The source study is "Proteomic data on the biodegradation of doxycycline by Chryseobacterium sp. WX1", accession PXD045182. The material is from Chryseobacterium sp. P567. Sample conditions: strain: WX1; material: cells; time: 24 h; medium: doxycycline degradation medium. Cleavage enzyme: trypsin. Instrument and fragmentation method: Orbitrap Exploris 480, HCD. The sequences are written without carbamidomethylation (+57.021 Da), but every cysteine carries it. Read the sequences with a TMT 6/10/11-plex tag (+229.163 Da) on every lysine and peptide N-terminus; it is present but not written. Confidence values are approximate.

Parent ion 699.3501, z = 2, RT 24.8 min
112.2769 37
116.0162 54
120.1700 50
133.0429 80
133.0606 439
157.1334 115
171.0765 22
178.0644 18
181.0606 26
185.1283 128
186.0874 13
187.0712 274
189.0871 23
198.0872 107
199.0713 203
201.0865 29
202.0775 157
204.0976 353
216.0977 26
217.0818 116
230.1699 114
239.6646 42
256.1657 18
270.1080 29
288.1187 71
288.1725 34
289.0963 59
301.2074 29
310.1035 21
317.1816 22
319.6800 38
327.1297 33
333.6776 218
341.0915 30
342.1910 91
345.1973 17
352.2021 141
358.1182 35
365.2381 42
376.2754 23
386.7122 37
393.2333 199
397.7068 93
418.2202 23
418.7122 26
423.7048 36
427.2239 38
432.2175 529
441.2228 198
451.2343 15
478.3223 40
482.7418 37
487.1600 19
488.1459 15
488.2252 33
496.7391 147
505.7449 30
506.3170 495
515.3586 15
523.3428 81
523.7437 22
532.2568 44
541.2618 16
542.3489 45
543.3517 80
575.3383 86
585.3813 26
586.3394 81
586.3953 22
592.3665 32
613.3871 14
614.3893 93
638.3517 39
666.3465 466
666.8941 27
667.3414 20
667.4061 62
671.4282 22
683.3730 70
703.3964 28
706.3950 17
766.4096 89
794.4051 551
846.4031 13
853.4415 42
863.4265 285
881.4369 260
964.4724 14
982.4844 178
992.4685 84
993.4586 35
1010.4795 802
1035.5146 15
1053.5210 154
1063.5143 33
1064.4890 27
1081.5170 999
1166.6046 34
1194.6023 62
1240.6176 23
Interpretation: YICQSEAIAN 99%
Molecular formula: C57[13C]4H97N14[15N]O20S | Theoretical neutral mass: 1396.6860 Da | Matched intensity: 68% | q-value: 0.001 | Peptide ends: one end was not made by the enzyme
Interpreted peaks:
133.0429	imm. C(cam)
133.0606	y1
157.1334	int(AI-CO)
185.1283	int(AI)
186.0874	y2-H2O
187.0712	y2-NH3
189.0871	int(SE-CO)
198.0872	int(QS-H2O)
199.0713	int(SE-H2O)
201.0865	int(EA)
204.0976	y2
216.0977	int(QS)
217.0818	int(SE)
230.1699	cleaved tag
256.1657	int(AIA)
270.1080	int(SEA-H2O)
288.1187	int(SEA)
289.0963	int(CQ)
317.1816	y3
365.2381	a1
393.2333	b1
478.3223	a2
506.3170	b2
638.3517	a3
666.3465	b3
766.4096	a4
794.4051	b4
853.4415	a5
863.4265	b5-H2O
881.4369	b5
982.4844	a6
992.4685	b6-H2O
993.4586	b6-NH3
1010.4795	b6
1053.5210	a7
1063.5143	b7-H2O
1064.4890	b7-NH3
1081.5170	b7
1166.6046	a8
1194.6023	b8